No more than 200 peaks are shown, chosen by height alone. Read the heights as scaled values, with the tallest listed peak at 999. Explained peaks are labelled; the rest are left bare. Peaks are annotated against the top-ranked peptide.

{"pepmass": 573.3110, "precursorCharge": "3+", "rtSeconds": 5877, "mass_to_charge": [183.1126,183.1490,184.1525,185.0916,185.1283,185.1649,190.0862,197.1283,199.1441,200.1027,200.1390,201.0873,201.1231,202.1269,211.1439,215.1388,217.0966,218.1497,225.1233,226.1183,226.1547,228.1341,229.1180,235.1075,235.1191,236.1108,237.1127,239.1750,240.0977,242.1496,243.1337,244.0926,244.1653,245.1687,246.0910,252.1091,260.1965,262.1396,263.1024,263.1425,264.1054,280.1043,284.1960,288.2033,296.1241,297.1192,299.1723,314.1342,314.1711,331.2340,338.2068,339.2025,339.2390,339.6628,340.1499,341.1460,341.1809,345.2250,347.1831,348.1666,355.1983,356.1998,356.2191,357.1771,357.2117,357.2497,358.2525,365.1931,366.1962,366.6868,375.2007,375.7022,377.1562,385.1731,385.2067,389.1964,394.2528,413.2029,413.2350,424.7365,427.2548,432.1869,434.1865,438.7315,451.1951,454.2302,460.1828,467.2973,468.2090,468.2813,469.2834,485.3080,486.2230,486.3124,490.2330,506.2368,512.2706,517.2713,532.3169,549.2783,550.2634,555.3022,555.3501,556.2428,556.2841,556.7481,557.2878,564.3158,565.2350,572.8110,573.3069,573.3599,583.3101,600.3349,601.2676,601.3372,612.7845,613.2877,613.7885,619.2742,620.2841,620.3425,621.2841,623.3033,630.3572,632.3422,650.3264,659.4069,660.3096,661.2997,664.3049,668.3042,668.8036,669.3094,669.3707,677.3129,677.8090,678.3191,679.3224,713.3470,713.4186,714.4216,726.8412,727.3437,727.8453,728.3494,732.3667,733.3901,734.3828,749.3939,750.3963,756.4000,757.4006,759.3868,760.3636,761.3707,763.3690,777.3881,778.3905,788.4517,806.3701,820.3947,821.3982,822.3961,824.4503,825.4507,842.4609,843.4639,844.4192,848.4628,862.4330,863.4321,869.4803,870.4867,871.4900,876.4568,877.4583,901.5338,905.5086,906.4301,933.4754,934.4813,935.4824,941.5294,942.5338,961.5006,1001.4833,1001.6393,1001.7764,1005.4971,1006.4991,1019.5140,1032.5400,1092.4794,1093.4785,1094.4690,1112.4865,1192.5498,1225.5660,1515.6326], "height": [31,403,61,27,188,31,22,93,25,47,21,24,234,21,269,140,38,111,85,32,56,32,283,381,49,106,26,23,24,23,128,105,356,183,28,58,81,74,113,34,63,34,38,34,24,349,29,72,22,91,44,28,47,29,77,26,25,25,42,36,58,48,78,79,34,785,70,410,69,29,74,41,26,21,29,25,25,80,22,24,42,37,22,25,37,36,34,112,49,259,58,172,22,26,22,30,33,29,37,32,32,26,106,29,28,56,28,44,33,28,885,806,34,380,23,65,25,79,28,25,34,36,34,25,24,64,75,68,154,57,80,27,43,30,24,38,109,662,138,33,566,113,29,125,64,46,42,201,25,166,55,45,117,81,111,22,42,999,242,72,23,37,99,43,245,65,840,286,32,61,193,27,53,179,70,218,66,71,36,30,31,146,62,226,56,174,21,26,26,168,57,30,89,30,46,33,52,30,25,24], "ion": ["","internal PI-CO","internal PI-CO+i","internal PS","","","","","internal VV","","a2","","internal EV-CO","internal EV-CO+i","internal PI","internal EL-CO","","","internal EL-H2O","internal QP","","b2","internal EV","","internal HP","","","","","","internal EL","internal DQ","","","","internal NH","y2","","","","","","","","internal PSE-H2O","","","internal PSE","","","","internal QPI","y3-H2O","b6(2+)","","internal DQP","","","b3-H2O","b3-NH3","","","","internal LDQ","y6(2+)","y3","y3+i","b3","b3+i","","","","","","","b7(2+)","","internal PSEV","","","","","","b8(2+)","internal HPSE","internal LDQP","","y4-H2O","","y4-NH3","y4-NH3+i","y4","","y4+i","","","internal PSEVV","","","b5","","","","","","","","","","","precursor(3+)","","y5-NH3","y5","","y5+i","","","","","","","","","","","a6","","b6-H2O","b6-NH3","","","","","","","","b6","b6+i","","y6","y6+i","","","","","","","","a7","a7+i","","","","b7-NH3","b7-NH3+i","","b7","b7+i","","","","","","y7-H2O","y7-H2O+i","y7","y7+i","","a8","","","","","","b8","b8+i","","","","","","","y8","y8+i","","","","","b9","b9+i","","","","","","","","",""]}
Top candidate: INHPSEVVELDQPIK
How sure: 99%
Theoretical neutral mass: 1716.9046 Da
Explained intensity: 58%
Backbone bonds with an ion: 11 of 14
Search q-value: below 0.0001
Source protein: 30S ribosomal protein S1 (rpsA, Q8KFN4)
Protein positions: 219-233
Species: Chlorobaculum tepidum

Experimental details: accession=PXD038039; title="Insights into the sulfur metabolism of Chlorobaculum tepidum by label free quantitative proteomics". The sample under study is from Chlorobaculum tepidum TLS. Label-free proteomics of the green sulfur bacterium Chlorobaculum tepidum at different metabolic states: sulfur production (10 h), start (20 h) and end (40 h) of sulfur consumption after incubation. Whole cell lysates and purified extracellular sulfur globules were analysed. Sample conditions: material: whole cell lysate; time: 20 hours post incubation. Peptides were produced with trypsin as the protease. MS/MS fragmentation: HCD.